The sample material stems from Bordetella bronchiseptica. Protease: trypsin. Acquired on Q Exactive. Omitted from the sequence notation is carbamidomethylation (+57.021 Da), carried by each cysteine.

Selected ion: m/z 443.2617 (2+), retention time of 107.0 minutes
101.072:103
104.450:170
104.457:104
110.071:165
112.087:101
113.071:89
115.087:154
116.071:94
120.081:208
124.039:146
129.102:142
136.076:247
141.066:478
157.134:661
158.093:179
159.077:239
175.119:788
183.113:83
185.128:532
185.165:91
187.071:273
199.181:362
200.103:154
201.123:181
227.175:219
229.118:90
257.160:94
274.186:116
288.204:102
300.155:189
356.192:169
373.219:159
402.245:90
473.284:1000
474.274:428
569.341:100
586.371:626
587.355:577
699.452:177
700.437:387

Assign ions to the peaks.
101.07 imm. Q; 112.09 imm. R-NH3; 158.09 y1-NH3; 159.08 a2; 175.12 y1; 187.07 b2; 257.16 y2-NH3; 274.19 y2; 300.16 b3; 402.25 y3; 473.28 y4; 569.34 y5-NH3; 586.37 y5; 699.45 y6

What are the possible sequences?
ADLLAQVR, high, 99%

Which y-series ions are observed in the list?
y1, y2, y3, y4, y5 and y6.

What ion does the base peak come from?
The ion observed at m/z 473.284 is y4. It represents the last 4 residues (AQVR), charge 1+.

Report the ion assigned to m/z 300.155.
At m/z 300.155: b3, corresponding to the first 3 residues (ADL), charge 1+.